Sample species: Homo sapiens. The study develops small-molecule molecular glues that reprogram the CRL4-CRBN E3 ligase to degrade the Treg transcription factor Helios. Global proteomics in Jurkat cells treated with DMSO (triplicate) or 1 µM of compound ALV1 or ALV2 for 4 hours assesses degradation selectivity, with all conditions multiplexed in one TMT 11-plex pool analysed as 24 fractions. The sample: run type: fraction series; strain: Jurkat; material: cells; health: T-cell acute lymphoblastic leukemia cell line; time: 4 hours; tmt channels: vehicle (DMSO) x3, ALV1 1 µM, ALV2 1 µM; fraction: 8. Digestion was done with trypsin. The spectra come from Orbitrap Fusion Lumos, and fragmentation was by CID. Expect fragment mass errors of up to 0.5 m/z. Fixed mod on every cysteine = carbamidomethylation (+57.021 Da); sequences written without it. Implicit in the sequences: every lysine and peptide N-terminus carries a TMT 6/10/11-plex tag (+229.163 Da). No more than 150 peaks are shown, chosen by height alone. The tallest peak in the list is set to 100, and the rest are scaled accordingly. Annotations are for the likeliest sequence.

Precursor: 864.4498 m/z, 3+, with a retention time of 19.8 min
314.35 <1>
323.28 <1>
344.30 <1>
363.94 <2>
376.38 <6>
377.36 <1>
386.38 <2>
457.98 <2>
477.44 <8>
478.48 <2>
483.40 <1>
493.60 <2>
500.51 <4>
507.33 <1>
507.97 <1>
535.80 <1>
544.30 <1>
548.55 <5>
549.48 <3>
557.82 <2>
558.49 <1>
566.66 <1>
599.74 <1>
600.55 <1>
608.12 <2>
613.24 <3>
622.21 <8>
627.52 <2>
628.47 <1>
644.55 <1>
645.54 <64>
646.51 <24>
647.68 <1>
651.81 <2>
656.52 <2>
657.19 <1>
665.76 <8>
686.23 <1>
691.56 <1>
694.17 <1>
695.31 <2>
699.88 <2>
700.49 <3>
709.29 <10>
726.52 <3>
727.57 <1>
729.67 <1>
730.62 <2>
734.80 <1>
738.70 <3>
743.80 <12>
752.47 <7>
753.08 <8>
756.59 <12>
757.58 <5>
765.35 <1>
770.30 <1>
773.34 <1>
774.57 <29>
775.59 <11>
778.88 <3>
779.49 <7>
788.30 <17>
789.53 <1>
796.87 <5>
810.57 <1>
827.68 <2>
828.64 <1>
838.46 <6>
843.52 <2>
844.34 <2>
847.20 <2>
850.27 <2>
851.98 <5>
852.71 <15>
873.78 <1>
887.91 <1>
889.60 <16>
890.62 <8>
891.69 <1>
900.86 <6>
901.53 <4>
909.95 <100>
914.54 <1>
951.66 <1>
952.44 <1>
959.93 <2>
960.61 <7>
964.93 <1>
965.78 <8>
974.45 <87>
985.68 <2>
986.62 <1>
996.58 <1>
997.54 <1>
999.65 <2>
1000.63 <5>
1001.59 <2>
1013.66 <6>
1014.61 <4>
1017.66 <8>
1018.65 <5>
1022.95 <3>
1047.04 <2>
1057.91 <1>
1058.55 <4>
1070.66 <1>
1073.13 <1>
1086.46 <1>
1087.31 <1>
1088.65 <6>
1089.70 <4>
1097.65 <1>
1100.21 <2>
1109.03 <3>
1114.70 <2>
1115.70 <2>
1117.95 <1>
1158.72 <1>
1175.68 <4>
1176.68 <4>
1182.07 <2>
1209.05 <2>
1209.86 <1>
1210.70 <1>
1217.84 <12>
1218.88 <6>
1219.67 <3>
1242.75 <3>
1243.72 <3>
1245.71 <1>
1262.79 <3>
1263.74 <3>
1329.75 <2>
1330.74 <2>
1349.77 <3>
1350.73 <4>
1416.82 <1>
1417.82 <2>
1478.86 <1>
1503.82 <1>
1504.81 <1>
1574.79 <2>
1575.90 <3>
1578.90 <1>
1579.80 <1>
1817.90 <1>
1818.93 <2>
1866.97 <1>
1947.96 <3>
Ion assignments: 376.38 [y1 +K]; 477.44 [y2 +T]; 548.55 [y3 +A]; 645.54 [y4 +P]; 774.57 [y5 +E]; 889.60 [y6 +D]; 1017.66 [y7 +Q]; 1088.65 [y8 +A]; 1175.68 [y9 +S]; 1262.79 [y10 +S]; 1349.77 [y11 +S]; 500.51 [b2 +RN]; 726.52 [b4 +PE]; 363.94 [b4++]; 457.98 [b6++ +TS]; 1013.66 [b7 +V]; 1114.70 [b8 +T]; 1242.75 [b9 +Q]; 622.21 [b9++]; 665.76 [b10++ +S]; 709.29 [b11++ +S]; 752.47 [b12++ +S]; 1574.79 [b13 +A]; 788.30 [b13++]; 851.98 [b14++ +Q]; 974.45 [b16++ +DE]; 627.52 [y4-H2O]; 756.59 [y5-H2O]; 999.65 [y7-H2O]; 1000.63 [y7-NH3]; 656.52 [b10-H2O++]; 743.80 [b12-H2O++ or b12-NH3++]; 377.36 [y1 isotope]; 478.48 [y2 isotope]; 549.48 [y3 isotope]; 628.47 [y4-H2O isotope]; 646.51 [y4 isotope]; 727.57 [b4 isotope]; 775.59 [y5 isotope]; 890.62 [y6 isotope]; 1001.59 [y7-NH3 isotope]; 1014.61 [b7 isotope]; 1018.65 [y7 isotope]; 1089.70 [y8 isotope]; 1115.70 [b8 isotope]; 1176.68 [y9 isotope]; 1243.72 [b9 isotope]; 1263.74 [y10 isotope]
Likeliest peptide: RNPETSVTQSSSAQDEPATK (almost certain)
Error: +1.4 ppm | Share of listed intensity explained: 57% | Source protein: Pre-mRNA-splicing factor CWC22 homolog (CWC22, Q9HCG8) | Species: Homo sapiens | Order not fixed by the main ion series: R1-N2, P3-E4, T5-S6